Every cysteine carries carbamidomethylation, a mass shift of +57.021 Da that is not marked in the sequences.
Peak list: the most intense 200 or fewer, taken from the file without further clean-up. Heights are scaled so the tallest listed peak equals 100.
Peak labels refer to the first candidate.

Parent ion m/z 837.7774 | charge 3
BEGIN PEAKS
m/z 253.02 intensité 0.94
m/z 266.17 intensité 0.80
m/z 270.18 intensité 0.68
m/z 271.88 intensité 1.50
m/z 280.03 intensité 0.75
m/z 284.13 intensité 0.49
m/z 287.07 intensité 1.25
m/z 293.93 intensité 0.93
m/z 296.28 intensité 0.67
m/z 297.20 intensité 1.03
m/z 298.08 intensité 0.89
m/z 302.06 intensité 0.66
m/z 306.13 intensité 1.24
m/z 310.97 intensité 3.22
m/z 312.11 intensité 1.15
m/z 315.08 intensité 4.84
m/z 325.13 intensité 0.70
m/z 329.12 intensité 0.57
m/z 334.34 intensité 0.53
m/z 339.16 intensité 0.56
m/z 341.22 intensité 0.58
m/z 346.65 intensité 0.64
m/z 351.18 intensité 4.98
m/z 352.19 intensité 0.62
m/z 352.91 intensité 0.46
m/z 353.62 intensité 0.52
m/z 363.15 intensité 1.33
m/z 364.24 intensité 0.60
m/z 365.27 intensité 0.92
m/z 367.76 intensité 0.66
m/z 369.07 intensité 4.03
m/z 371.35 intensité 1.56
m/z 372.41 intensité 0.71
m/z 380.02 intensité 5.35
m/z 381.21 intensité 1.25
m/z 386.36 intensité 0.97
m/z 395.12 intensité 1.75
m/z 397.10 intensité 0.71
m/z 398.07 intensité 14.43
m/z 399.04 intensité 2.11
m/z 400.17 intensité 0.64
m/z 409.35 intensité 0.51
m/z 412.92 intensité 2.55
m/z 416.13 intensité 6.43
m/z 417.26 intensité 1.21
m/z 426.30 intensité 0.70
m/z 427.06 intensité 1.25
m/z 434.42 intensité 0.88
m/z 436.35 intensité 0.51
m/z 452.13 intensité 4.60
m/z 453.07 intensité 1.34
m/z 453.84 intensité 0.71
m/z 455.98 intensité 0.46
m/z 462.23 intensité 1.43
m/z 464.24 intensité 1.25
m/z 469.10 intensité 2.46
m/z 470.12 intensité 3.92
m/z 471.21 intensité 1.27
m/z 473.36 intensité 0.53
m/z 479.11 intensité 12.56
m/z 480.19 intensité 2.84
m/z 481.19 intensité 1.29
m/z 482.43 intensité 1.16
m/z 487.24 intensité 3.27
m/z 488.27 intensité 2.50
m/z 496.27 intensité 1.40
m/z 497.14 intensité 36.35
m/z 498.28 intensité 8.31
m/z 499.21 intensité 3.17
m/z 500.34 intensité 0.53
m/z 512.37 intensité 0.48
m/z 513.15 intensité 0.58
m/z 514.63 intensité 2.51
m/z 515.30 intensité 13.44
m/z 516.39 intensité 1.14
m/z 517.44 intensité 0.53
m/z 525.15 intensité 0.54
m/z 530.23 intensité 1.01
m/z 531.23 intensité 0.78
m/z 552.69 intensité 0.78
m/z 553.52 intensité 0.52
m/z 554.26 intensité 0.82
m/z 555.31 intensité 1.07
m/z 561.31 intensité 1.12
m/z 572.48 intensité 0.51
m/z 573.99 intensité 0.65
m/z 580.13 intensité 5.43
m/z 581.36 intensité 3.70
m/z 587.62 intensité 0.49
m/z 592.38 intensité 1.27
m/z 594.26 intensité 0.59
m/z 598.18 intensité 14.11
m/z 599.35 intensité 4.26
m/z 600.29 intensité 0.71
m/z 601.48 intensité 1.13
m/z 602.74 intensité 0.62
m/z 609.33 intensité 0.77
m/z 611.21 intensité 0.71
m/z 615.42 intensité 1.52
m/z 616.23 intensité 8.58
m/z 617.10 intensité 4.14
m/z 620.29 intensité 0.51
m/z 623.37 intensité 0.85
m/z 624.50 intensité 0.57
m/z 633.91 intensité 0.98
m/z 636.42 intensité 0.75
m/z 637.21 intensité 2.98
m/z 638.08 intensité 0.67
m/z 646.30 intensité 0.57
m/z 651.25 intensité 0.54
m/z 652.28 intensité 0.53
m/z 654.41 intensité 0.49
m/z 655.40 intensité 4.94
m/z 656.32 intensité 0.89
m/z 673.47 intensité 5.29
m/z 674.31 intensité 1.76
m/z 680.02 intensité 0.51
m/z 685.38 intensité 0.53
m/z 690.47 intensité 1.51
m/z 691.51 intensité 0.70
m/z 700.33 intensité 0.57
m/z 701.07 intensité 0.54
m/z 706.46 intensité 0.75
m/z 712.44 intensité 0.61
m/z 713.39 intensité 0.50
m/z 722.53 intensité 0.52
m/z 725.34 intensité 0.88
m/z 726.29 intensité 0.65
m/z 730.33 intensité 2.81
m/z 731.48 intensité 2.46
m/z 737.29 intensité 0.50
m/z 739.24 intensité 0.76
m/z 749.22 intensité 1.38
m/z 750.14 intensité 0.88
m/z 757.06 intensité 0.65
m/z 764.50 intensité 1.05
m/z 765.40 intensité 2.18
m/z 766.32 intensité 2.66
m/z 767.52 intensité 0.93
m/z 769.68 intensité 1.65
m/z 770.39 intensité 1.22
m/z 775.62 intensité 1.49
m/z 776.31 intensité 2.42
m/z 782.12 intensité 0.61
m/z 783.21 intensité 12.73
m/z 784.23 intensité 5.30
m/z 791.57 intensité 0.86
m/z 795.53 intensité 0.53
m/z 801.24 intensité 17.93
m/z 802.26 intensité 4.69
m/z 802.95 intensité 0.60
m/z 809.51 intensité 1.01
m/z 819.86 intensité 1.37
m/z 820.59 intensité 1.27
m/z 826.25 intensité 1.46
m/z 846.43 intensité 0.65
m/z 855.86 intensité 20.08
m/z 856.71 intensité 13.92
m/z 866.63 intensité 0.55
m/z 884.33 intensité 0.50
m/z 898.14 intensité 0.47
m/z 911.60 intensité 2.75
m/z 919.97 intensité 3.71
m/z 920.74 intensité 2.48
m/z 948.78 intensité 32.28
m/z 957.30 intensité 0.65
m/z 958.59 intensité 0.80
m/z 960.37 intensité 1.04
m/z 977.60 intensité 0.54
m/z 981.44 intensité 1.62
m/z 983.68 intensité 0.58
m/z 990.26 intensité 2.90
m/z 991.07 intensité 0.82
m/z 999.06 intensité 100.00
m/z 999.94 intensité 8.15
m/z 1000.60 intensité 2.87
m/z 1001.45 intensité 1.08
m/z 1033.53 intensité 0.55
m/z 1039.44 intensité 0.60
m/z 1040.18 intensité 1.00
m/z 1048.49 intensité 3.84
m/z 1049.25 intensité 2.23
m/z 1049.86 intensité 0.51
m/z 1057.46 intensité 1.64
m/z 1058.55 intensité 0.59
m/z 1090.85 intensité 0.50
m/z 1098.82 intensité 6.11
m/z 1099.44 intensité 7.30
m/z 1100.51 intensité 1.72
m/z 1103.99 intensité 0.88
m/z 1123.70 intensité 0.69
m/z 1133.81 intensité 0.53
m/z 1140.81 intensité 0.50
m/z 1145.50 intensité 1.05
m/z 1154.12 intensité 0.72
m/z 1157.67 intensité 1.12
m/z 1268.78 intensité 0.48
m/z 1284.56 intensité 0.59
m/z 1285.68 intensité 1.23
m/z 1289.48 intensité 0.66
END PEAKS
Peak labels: 730.33 y6, 855.86 y15^2+, 919.97 y16^2+ +Q, 948.78 y17^2+ +G, 999.06 y18^2+ +T, 315.08 b3 +SVQ, 416.13 b4 +T, 515.30 b5 +V, 616.23 b6 +T, 673.47 b7 +G, 801.24 b8 +Q, 398.07 b4-18, 497.14 b5-18, 598.18 b6-18, 783.21 b8-18, 399.04 b4-18 isotope, 417.26 b4 isotope, 498.28 b5-18 isotope, 516.39 b5 isotope, 599.35 b6-18 isotope, 617.10 b6 isotope, 674.31 b7 isotope, 802.26 b8 isotope
Peptide: SVQTVTGQPDVDQVVLDEAIKNR, confident
PTMs: none | Chemical formula: C106H179N31O39 | Monoisotopic mass: 2510.2976 Da | Precursor mass error: +5.1 ppm | Matched intensity: 55% | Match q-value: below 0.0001 | Species: Escherichia coli | Measured neutral mass: 2510.310 Da | Residues the ladder does not order: S1-Q3, P9-D17, E18-R23

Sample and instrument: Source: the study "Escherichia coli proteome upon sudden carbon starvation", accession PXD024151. Species of origin: Escherichia coli. Recorded for this sample: material: cells. The digestion used trypsin. Instrument and fragmentation method: LTQ Orbitrap Elite, CID. Expect fragment mass errors of up to 0.5 m/z.